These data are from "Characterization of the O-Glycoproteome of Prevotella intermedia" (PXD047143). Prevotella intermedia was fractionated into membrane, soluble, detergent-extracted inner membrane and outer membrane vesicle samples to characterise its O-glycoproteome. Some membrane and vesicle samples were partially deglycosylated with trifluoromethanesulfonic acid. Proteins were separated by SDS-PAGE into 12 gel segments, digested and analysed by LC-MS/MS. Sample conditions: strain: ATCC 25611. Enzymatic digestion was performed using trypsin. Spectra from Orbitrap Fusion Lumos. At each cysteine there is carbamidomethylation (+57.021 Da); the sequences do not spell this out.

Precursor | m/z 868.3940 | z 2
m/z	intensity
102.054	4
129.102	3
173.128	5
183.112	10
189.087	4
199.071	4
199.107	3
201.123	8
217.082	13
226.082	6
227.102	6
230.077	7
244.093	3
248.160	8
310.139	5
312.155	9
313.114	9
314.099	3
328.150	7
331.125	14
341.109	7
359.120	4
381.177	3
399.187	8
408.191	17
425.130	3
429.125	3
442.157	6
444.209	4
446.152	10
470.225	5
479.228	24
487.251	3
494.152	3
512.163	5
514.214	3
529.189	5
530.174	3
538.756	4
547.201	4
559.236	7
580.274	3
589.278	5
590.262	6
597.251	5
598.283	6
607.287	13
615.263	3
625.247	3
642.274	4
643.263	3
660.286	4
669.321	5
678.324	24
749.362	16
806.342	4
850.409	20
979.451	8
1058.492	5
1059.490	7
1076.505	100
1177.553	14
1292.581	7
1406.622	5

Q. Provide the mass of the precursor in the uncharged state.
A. 1734.773 Da, where the mass equals 2 times (m/z − 1.00728).

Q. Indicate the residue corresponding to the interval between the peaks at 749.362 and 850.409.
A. The gap is 101.047, which matches threonine (T), residue mass 101.048.

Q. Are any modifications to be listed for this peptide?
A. No, none to report.

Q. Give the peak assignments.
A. {"y2+ +TK": 248.160, "y3+ +C": 408.191, "y4+ +A": 479.228, "y5+ +Q": 607.287, "y6+ +A": 678.324, "y7+ +A": 749.362, "y8+ +T": 850.409, "y9+ +E": 979.451, "y10+ +P": 1076.505, "y10++": 538.756, "y11+ +T": 1177.553, "y11++": 589.278, "y12+ +D": 1292.581, "y13+ +N": 1406.622, "b2+ +LS": 201.123, "b4+ +EN": 444.209, "b5+ +D": 559.236, "b6+ +T": 660.286, "y1-H2O+": 129.102, "y5-NH3+": 590.262, "y10-H2O+": 1058.492, "y11-H2O++": 580.274, "b2-H2O+": 183.112, "b3-H2O+": 312.155, "b6-H2O+": 642.274, "b6-NH3+": 643.263, "a2+": 173.128, "internal-SE-CO": 189.087, "internal-SE-H2O": 199.071, "internal-TP": 199.107, "internal-SE": 217.082, "internal-EN-H2O": 226.082, "internal-PE": 227.102, "internal-ND": 230.077, "internal-EN": 244.093, "internal-TPE-H2O": 310.139, "internal-SEN-H2O": 313.114, "internal-TPE": 328.150, "internal-SEN": 331.125, "internal-END-H2O": 341.109, "internal-END": 359.120, "internal-PETA": 399.187, "internal-SEND": 446.152, "internal-PETAA": 470.225, "internal-PETAAQ": 598.283, "E immonium": 102.054, "y10-H2O+ 13C": 1059.490}

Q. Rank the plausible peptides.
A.
- LSENDTPETAAQACTK (0.99)

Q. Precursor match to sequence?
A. A theoretical m/z of 868.3938 puts the error at +0.2 ppm.

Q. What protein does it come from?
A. PKD domain-containing protein (CTM53_08175, A0AAJ3VEM1), residues 45 to 60; it is shared, with other genes numbering 3.

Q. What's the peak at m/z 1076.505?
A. That's y10+ at m/z 1076.505, in other words the last 10 residues (PETAAQACTK), charge 1+.